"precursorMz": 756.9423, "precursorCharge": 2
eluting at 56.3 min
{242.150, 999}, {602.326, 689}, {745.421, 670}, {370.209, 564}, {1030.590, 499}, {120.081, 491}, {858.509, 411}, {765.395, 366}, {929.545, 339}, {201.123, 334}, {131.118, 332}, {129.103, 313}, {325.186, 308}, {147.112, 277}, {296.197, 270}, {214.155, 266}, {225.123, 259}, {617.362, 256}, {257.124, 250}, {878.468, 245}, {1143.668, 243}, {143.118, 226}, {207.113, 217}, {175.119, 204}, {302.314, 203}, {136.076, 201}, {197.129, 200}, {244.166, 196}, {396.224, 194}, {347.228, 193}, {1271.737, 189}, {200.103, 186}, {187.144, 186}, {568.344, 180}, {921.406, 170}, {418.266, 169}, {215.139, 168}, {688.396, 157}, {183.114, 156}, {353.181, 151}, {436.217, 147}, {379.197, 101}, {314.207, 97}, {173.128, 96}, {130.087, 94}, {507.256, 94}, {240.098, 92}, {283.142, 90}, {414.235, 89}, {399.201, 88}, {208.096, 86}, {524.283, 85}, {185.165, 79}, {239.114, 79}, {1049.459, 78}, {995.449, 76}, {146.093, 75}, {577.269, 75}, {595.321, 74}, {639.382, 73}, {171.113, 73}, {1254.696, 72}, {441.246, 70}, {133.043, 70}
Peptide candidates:
* IQQLTALGAAQATVK | confident
Modifications: none
Molecular formula: C66H117N19O21
Calculated mass: 1511.8671 Da
Precursor mass error: +1.9 ppm
Share of listed intensity explained: 58%
Backbone bonds with an ion: 11 of 14
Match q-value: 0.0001
Source protein: Prefoldin subunit 5 (Pfdn5, Q9WU28)
Protein positions: 139-153
Taxon: Mus musculus
Stretches of unproven order: I1-Q2, A10-Q11, T13-V14
Assignments:
  242.150 b2
  745.421 y8
  370.209 b3
  1030.590 y11
  858.509 y9
  929.545 y10
  201.123 int(TV)
  129.103 y1-H2O
  147.112 y1
  214.155 a2
  225.123 b2-NH3
  617.362 y6
  257.124 int(QQ)
  1143.668 y12
  143.118 int(LG-CO)
  197.129 int(LT-H2O)
  347.228 y3
  1271.737 y13
  200.103 int(AQ)
  187.144 int(LT-CO)
  418.266 y4
  215.139 int(LT)
  688.396 y7
  183.114 int(TV-H2O)
  353.181 b3-NH3
  173.128 int(TV-CO)
  130.087 y1-NH3
  414.235 int(QLTA)
  171.113 int(LG)
  1254.696 y13-NH3

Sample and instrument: Organism: Mus musculus. Experimental condition: material: prostate; treatment: untreated; time: 8 weeks. Enzyme: trypsin. Setup: Q Exactive, HCD.